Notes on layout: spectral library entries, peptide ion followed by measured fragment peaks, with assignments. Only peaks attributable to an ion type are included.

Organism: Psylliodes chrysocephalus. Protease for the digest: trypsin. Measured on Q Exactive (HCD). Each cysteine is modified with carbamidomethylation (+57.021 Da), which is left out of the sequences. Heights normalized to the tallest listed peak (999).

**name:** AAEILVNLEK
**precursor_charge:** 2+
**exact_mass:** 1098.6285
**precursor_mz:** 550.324
peak_mz	Rel. Int.	Ion
84.045	94	immonium E-H2O
84.081	130	immonium K-NH3
86.097	999	immonium L/I
87.056	65	immonium N
102.055	298	immonium E
115.087	475	a2
129.102	336	y1-H2O
130.086	75	y1-NH3
143.081	787	b2
147.113	226	y1
173.092	92	internal AE-CO
183.076	60	internal AE-H2O
185.165	73	internal LV-CO
201.087	176	internal AE
213.159	77	internal LV
214.119	55	internal VN
215.139	214	internal EI-CO
227.175	53	internal IL
228.135	115	internal NL
243.134	146	internal EI
258.144	58	y2-H2O
272.125	546	b3
276.157	74	y2
327.203	95	internal LVN
358.219	68	y6++
385.207	138	b4
389.240	85	y3
503.283	273	y4
602.351	340	y5
715.436	501	y6
828.520	273	y7
957.564	129	y8
Confidence: 99%